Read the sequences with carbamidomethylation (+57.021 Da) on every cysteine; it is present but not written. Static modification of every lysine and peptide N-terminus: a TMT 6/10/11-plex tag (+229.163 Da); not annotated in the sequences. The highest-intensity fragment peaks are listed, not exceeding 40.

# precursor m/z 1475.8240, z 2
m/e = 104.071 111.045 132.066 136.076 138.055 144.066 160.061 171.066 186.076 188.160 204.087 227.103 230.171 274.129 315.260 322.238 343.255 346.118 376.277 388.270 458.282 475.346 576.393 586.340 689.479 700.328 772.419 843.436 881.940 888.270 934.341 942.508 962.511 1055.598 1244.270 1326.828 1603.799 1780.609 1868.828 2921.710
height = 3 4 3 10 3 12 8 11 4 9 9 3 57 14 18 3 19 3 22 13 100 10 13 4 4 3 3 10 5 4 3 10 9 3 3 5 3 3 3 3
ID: LDQAGEVLYQACNAITTAILTVK
Confidence: 90%
Alternative assignments: n/a
Modifications: only the fixed ones
Chemical formula: C125[13C]8H222N30[15N]2O40S
Monoisotopic mass: 2949.6251 Da
Explained intensity: 66%
Bond coverage: 10 of 22
Source protein: Titin (Ttn, A2ASS6)
Protein positions: 13249-13271
Protein's organism: Mus musculus
Precursor neutral mass: 2949.633 Da
Assigned peaks: Y immonium = 136.08, cleaved tag = 230.17, a1 = 315.26, b1 = 343.26, internal ACN = 346.12, y1 = 376.28, b2 = 458.28, y2 = 475.35, y3 = 576.39, b3 = 586.34, y4 = 689.48, b6 = 843.44, b7 = 942.51, b8 = 1055.60

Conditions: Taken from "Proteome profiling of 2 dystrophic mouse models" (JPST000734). The biological source of the sample is Mus musculus. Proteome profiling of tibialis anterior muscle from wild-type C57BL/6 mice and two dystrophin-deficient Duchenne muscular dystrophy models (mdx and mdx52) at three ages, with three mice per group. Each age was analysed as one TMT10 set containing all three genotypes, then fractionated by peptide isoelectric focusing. Sample details: strain: C57BL/6 background; material: tibialis anterior muscle; health: mixed: healthy and Duchenne muscular dystrophy models; multiplexed genotypes: wild type, mdx, mdx52 (3 mice each); fraction: IEF fraction 26. The digest was prepared with trypsin. Recorded with HCD fragmentation (instrument: Q Exactive).